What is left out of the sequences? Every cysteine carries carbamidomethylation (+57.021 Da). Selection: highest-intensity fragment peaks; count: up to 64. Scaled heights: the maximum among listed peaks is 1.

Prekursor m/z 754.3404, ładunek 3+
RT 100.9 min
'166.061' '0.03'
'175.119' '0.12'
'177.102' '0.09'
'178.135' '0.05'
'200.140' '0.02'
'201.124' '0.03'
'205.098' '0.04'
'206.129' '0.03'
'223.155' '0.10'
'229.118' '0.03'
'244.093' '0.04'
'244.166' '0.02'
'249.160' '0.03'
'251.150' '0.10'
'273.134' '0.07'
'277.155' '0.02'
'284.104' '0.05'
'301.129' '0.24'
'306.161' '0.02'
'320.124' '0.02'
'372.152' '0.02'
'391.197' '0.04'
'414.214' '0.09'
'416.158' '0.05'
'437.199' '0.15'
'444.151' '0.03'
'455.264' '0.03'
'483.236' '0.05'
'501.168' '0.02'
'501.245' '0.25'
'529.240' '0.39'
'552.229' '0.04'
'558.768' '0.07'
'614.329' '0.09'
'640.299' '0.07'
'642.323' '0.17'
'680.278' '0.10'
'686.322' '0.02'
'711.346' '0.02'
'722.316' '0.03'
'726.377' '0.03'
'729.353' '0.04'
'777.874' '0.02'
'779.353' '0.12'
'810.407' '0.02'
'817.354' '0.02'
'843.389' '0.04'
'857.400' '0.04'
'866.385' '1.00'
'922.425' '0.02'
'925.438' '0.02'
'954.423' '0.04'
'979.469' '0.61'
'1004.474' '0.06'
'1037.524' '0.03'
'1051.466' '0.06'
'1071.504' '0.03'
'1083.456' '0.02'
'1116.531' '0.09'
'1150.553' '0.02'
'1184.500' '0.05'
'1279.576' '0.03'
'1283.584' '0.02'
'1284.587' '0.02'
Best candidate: GFDQQMASLVTEHMESHGTR
Confidence: 90%
Chemical formula: C93H145N29O33S2; Theoretical neutral mass: 2260.0001 Da; Matched intensity: 12%; Bonds covered: 11 of 19; Species: Rattus norvegicus; Neutral mass: 2259.999 Da; Stretches of unproven order: G1-F2, A7-L9, E15-T19
Marked peaks: 175.119: y1, 177.102: a2, 205.098: b2, 320.124: b3, 686.322: y6, 777.874: y14++, 779.353: b14-H2O++, 817.354: y7, 843.389: y15++, 954.423: y8, 1083.456: y9, 1184.500: y10, 1283.584: y11, 1284.587: y11 isotope
Probably co-isolated: LDYHISVQDMMR (2+, m/z 754.35): 229.118: b2, 306.161: y2, 437.199: y3, 529.240: b4, 552.229: y4, 642.323: b5, 729.353: b6, 866.385: y7, 979.469: y8, 1071.504: b9, 1116.531: y9

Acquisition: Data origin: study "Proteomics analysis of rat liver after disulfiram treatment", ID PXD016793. Biological source: Rattus norvegicus. The peptides result from digestion with trypsin. The instrument was Q Exactive, and the fragmentation method was HCD.